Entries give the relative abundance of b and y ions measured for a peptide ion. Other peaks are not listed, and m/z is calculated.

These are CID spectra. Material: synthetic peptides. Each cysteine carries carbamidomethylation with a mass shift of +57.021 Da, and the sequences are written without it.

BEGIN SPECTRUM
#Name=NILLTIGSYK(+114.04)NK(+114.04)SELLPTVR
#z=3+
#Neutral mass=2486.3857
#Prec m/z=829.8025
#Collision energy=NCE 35
peak	Product m/z	intensity [%]	Annotation
1	341.218	33	b3
2	375.235	2	y3
3	414.253	3	y7 2+
4	454.302	18	b4
5	457.769	2	y8 2+
6	472.288	81	y4
7	555.350	17	b5
8	578.838	6	y9 2+
9	585.372	30	y5
10	609.348	1	b10 2+
11	635.859	18	y10 2+
12	668.434	16	b6
13	698.456	35	y6
14	725.456	7	b7
15	756.928	15	y11 2+
16	787.438	19	b12 2+
17	812.488	15	b8
18	838.460	13	y12 2+
19	881.976	45	y13 2+
20	895.476	13	b14 2+
21	910.487	94	y14 2+
22	914.531	41	y8
23	952.018	9	b15 2+
24	967.029	28	y15 2+
25	975.551	5	b9
26	1008.560	38	b16 2+
27	1017.553	2	y16 2+
28	1057.086	4	b17 2+
29	1074.095	100	y17 2+
30	1107.610	9	b18 2+
31	1130.637	51	y18 2+
32	1156.668	3	y9
33	1187.179	3	y19 2+
34	1217.689	6	b10
35	1270.711	5	y10
36	1331.732	5	b11
37	1512.849	1	y11
38	1675.913	4	y12
39	1789.944	2	b14
END SPECTRUM

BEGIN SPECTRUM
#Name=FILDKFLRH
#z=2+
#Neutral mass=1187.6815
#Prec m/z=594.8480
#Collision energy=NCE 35
peak	Product m/z	intensity [%]	Annotation
1	261.160	33	b2
2	312.178	14	y2
3	350.716	18	y5 2+
4	374.244	5	b3
5	408.230	9	y6 2+
6	425.262	19	y3
7	439.263	11	b7 2+
8	464.772	100	y7 2+
9	489.271	40	b4
10	517.313	35	b8 2+
11	521.314	16	y8 2+
12	572.330	86	y4
13	617.366	7	b5
14	700.425	53	y5
15	764.434	12	b6
16	815.452	44	y6
17	877.518	11	b7
18	928.536	46	y7
19	1033.619	65	b8
END SPECTRUM

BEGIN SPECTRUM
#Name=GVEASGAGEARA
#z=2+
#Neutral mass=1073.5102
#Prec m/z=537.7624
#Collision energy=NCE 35
peak	Product m/z	intensity [%]	Annotation
1	157.097	3	b2
2	246.156	7	y2
3	286.140	7	b3
4	317.193	15	y3
5	357.177	13	b4
6	359.678	2	y8 2+
7	395.196	1	y9 2+
8	444.209	30	b5
9	446.236	11	y4
10	459.717	36	y10 2+
11	493.239	100	b11 2+
12	501.230	12	b6
13	503.257	54	y5
14	509.252	1	y11 2+
15	572.267	23	b7
16	574.294	17	y6
17	629.289	8	b8
18	631.316	59	y7
19	718.348	43	y8
20	758.332	10	b9
21	789.385	23	y9
22	829.369	8	b10
23	918.428	10	y10
END SPECTRUM

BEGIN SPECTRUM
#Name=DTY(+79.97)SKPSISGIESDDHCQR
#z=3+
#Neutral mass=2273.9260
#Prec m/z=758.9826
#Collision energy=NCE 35
peak	Product m/z	intensity [%]	Annotation
1	300.637	7	y4 2+
2	303.178	4	y2
3	358.151	5	y5 2+
4	386.649	1	b6 2+
5	415.664	2	y6 2+
6	459.180	17	y7 2+
7	460.112	10	b3
8	463.208	10	y3
9	523.701	5	y8 2+
10	530.223	3	b9 2+
11	547.144	12	b4
12	558.734	3	b10 2+
13	580.243	3	y9 2+
14	600.267	13	y4
15	608.754	9	y10 2+
16	615.276	1	b11 2+
17	652.270	15	y11 2+
18	675.239	5	b5
19	679.797	9	b12 2+
20	708.812	9	y12 2+
21	715.294	31	y5
22	723.313	6	b13 2+
23	772.291	2	b6
24	800.855	100	y14 2+
25	830.321	7	y6
26	838.340	2	b15 2+
27	859.323	2	b7
28	864.902	6	y15 2+
29	906.870	6	b16 2+
30	908.418	22	y16 2+
31	917.353	19	y7
32	972.407	4	b8
33	986.885	1	b17 2+
34	1029.933	8	y17 2+
35	1046.396	16	y8
36	1050.914	2	b18 2+
37	1059.439	2	b9
38	1116.461	5	b10
39	1159.480	2	y9
40	1216.501	4	y10
41	1229.545	3	b11
42	1303.533	3	y11
43	1358.588	2	b12
44	1560.646	1	b14
45	1675.673	1	b15
END SPECTRUM

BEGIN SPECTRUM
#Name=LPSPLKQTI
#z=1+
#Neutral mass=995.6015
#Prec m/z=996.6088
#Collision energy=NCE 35
peak	Product m/z	intensity [%]	Annotation
1	298.176	2	b3
2	395.229	4	b4
3	489.303	21	y4
4	508.313	7	b5
5	602.387	3	y5
6	636.408	61	b6
7	699.440	88	y6
8	764.466	24	b7
9	786.472	36	y7
10	865.514	55	b8
11	883.525	100	y8
END SPECTRUM

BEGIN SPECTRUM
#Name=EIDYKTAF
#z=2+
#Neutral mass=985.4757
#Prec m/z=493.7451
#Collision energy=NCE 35
peak	Product m/z	intensity [%]	Annotation
1	166.086	89	y1
2	237.123	14	y2
3	243.134	10	b2
4	338.171	19	y3
5	358.161	6	b3
6	372.682	22	y6 2+
7	411.206	40	b7 2+
8	429.224	2	y7 2+
9	466.266	100	y4
10	629.329	21	y5
11	744.356	52	y6
12	821.404	21	b7
END SPECTRUM

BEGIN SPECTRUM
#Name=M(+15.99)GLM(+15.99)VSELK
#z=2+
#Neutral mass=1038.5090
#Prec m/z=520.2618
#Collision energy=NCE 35
peak	Product m/z	intensity [%]	Annotation
1	147.113	2	y1
2	205.064	17	b2
3	260.197	36	y2
4	288.174	1	y5 2+
5	318.148	42	b3
6	361.691	6	y6 2+
7	389.239	23	y3
8	418.233	14	y7 2+
9	446.744	10	y8 2+
10	465.184	53	b4
11	476.271	78	y4
12	564.252	22	b5
13	575.340	49	y5
14	651.284	5	b6
15	722.375	100	y6
16	780.327	30	b7
17	835.459	20	y7
18	892.481	20	y8
19	893.411	29	b8
END SPECTRUM

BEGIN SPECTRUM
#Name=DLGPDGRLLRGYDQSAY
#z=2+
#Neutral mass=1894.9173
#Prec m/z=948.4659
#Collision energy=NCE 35
peak	Product m/z	intensity [%]	Annotation
1	468.209	1	y4
2	657.352	12	b12 2+
3	699.860	25	y12 2+
4	714.865	24	b13 2+
5	778.894	1	b14 2+
6	822.410	1	b15 2+
7	834.410	4	y15 2+
8	857.929	3	b16 2+
9	890.952	100	y16 2+
10	1185.590	2	y10
END SPECTRUM

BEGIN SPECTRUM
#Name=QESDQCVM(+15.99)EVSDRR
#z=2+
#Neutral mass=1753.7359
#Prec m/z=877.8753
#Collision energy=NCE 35
peak	Product m/z	intensity [%]	Annotation
1	331.220	35	y2
2	632.347	8	y5
3	648.295	100	y10 2+
4	705.809	5	y11 2+
5	749.325	27	y12 2+
6	813.846	5	y13 2+
7	847.325	62	b7
8	1424.530	15	b12
END SPECTRUM